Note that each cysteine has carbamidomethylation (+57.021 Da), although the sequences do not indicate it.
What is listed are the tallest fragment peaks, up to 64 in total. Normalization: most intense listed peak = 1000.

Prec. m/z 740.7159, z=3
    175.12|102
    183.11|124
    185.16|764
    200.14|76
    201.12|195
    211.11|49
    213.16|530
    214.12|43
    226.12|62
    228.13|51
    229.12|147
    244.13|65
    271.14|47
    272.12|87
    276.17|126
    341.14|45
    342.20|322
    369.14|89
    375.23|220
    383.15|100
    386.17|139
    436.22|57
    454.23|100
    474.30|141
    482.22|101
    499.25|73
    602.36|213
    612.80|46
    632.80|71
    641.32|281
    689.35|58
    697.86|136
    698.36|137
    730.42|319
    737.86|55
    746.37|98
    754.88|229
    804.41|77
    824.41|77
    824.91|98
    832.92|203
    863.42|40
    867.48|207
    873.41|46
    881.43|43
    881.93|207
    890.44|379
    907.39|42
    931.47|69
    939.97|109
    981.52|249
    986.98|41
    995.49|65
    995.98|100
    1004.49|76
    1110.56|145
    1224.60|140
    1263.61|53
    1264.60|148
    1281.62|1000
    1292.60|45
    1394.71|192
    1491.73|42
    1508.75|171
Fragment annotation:
175.12 y1
183.11 internal VT-H2O
185.16 a2
200.14 internal NI-CO
201.12 internal VT
211.11 internal VE-H2O
213.16 b2
214.12 internal VN
228.13 internal NI
229.12 internal VE
271.14 internal GVN
272.12 internal VN(+0.98)G
276.17 y2
342.20 b3
375.23 y3
386.17 internal N(+0.98)GVN
474.30 y4
602.36 y5
612.80 y10(2+)
632.80 y11-NH3(2+)
641.32 y11(2+)
689.35 y12-NH3(2+)
697.86 y12(2+)
698.36 y12(2+) iso1
730.42 y6
746.37 y13-NH3(2+)
754.88 y13(2+)
804.41 y14(2+)
824.41 y15-NH3(2+)
824.91 y15-NH3(2+) iso1
832.92 y15(2+)
867.48 y7
881.43 y16-H2O(2+)
881.93 y16-NH3(2+)
890.44 y16(2+)
939.97 y17(2+)
981.52 y8
995.49 y18-H2O(2+)
995.98 y18-NH3(2+)
1004.49 y18(2+)
1110.56 p(2+)
1224.60 y10
1263.61 y11-H2O
1264.60 y11-NH3
1281.62 y11
1394.71 y12
1491.73 y13-NH3
1508.75 y13
Leading candidate: IVEVN(+0.98)GVNIGNENHQQVVTR
Confidence in the match: 99%
Chemical formula: C93H154N30O33; Calculated monoisotopic mass: 2219.1295 Da; Precursor error: -1.6 ppm; Share of listed intensity explained: 89%; Stretches of unproven order: I1-V2, N11-E12

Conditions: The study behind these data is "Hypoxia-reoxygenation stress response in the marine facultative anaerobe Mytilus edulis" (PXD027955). The biological source of the sample is Mytilus edulis. Sample conditions: material: digestive gland mitochondria; extract: phosphoprotein enrichment; treatment: hypoxia-reoxygenation (10 min anoxia, 15 min reoxygenation). Protease: trypsin. Data acquired on Q Exactive.